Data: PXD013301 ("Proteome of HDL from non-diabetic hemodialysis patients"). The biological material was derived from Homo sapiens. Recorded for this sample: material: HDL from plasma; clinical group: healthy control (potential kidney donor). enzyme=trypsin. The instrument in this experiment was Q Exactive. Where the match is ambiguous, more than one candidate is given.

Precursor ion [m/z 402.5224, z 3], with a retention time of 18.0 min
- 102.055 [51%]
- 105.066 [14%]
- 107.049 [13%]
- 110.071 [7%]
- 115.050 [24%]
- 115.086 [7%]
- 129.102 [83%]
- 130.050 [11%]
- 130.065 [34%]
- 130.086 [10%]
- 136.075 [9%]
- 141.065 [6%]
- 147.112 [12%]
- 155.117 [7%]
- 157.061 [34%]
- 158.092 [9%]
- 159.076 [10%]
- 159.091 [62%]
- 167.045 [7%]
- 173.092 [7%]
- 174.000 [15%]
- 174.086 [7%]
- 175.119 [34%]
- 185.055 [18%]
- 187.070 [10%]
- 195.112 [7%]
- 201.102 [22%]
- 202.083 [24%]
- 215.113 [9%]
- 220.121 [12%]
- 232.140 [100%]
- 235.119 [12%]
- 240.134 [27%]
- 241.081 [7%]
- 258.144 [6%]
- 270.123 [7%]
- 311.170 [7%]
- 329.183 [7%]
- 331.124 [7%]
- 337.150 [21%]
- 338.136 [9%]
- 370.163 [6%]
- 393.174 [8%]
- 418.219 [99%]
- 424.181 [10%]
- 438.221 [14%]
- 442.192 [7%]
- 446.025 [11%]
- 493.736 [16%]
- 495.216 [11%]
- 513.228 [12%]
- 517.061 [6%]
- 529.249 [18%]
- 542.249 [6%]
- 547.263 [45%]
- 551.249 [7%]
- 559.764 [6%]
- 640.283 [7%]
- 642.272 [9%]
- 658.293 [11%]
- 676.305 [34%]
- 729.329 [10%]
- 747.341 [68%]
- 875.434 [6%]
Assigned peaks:
175.119 → y1+
232.140 → y2+
418.219 → y3+
547.263 → y4+
676.305 → y5+
747.341 → y6+
875.434 → y7+
438.221 → y7++
559.764 → y9++
202.083 → b2+
331.124 → b3+
158.092 → y1-NH3+
215.113 → y2-NH3+
201.102 → y3-NH3++
529.249 → y4-H2O+
658.293 → y5-H2O+
729.329 → y6-H2O+
493.736 → y8-H2O++
551.249 → y9-NH3++
185.055 → b2-NH3+
442.192 → b4-NH3+
513.228 → b5-NH3+
642.272 → b6-NH3+
174.086 → a2+
240.134 → int(EK-H2O)
258.144 → int(EK)
311.170 → int(EKA-H2O)
329.183 → int(EKA)
102.055 → immonium E
159.091 → immonium W
Proposed peptide: SNEKAEEWGR
Match confidence: secure, 99%
Backbone bonds with an ion: 9 of 9; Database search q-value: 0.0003; Species: Homo sapiens; Precursor neutral mass: 1204.545 Da